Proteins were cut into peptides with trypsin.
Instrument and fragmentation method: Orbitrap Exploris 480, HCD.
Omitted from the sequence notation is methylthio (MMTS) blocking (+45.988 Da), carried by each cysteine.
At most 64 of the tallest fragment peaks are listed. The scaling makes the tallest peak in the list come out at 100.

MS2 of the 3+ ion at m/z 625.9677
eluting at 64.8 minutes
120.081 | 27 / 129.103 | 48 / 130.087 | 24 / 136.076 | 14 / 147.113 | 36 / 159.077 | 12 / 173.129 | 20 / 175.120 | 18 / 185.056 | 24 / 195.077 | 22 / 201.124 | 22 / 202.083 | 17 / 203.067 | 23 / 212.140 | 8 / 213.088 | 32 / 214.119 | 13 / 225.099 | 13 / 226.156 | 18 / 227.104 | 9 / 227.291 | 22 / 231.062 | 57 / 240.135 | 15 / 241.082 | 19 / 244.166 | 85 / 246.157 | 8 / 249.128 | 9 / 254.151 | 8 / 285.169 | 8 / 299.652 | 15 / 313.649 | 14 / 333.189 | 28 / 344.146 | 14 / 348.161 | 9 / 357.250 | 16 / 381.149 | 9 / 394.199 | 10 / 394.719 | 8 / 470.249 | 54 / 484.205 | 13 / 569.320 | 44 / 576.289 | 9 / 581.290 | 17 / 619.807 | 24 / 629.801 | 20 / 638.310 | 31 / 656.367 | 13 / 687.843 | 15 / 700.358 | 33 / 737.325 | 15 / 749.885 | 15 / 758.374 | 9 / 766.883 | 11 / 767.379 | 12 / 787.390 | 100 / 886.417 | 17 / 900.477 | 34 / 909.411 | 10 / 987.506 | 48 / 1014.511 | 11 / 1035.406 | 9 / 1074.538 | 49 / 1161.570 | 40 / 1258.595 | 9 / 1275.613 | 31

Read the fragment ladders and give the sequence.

The precursor ion at m/z 625.9677 carries charge 3+, so its neutral mass is 1874.881 Da.

y ladder, read from the C-terminal end, beginning with water plus a proton (19.018):
y1 175.120: +156.102 = R
y2 246.157: +71.037 = A
y3 333.189: +87.032 = S
y4 470.249: +137.060 = H
y5 569.320: +99.071 = V
y6 700.358: +131.038 = M
y7 787.390: +87.032 = S
y8 900.477: +113.087 = L/I
y9 987.506: +87.029 = S
y10 1074.538: +87.032 = S
y11 1161.570: +87.032 = S
y12 1275.613: +114.043 = N
What remains between the final y ion and the whole peptide (MH+)? 600.28 = an unresolved gap

b-ion series, N-terminus onward, starting at 1.007 (a proton):
b2 231.062: +230.055 = perhaps D + D
b3 344.146: +113.084 = L/I

The complement of y 1275.613 lies 257.14 from b 344.146: possibly E + K, or R + T (order not shown)

These steps get as far as (230.055 Da)L(257.14 Da)NSSSLSMVHSAR, leaving the gaps open. Leu and Ile weigh the same, so both are written L.

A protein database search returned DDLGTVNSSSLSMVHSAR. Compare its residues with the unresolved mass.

Gap 230.055 -> DD (230.054)
Gap 257.14 -> GTV (257.138)
Whole peptide: calculated 1874.879 Da, measured 1874.881.

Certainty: almost certain
Interpreted peaks:
787.390 → y7
231.062 → b2
470.249 → y4
1074.538 → y10
987.506 → y9
569.320 → y5
1161.570 → y11
900.477 → y8
700.358 → y6
1275.613 → y12
638.310 → y12^2
333.189 → y3
203.067 → a2
201.124 → internal-TV
629.801 → y12-NH3^2
173.129 → internal-TV-CO
175.120 → y1
202.083 → internal-NS
581.290 → y11^2
687.843 → y13^2
344.146 → b3
214.119 → internal-VN
484.205 → b5-H2O
225.099 → internal-HS
767.379 → y15^2 13C
159.077 → internal-GT
766.883 → y15^2
394.199 → y7^2
1258.595 → y12-NH3
758.374 → y15-NH3^2
246.157 → y2